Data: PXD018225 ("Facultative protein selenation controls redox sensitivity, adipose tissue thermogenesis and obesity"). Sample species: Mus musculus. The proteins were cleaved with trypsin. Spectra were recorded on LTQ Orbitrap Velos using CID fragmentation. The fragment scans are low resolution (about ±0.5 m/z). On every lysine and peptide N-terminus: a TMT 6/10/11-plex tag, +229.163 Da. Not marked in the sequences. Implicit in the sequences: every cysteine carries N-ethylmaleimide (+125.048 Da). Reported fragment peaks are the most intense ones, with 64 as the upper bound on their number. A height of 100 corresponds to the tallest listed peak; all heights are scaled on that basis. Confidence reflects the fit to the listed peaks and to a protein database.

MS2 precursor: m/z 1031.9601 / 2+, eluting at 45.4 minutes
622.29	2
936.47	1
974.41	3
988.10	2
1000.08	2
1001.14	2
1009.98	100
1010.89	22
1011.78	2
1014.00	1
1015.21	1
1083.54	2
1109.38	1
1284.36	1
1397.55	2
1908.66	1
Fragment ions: no assignments
Possible peptides:
* FSSCGGGGGSFGAGGGFGSR [60%]
* something else [40%]
Precursor neutral mass: 2061.906 Da